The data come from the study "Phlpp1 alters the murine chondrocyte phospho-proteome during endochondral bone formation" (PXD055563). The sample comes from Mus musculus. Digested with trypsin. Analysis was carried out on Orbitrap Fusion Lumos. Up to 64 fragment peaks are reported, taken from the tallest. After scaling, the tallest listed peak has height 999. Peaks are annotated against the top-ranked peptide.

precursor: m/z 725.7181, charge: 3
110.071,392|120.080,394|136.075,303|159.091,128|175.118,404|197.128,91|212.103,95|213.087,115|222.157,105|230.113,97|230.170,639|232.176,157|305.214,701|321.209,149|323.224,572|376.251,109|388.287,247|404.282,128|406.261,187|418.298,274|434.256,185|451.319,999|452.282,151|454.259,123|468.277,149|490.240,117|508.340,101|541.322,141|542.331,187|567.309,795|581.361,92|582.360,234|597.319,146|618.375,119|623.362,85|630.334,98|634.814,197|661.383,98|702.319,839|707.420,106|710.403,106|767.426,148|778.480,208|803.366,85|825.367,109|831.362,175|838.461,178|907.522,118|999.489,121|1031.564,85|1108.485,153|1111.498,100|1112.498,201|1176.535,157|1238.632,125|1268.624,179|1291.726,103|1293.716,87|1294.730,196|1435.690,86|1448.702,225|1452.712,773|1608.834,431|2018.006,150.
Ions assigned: 120.080 -> imm. F, 305.214 -> intact tag, 451.319 -> y1, 452.282 -> b1, 490.240 -> DRFA internal, 567.309 -> b2, 582.360 -> y2, 634.814 -> b8^2+, 702.319 -> PDRFAD internal, 778.480 -> y4, 907.522 -> y5, 1268.624 -> b8, 1608.834 -> y11
Proposed peptides:
1. (+304.21)-FDPDRFADEPVMK(+304.21) - 0.99
Modified residues: a TMTpro tag on the N-terminus and a TMTpro tag on K13; Chemical formula: C86[13C]14H153N19[15N]4O28S; Calculated monoisotopic mass: 2174.1327 Da; Protein match: Cytochrome P450 20A1 (Cyp20a1, Q8BKE6); Location: 384-396; Protein's organism: Mus musculus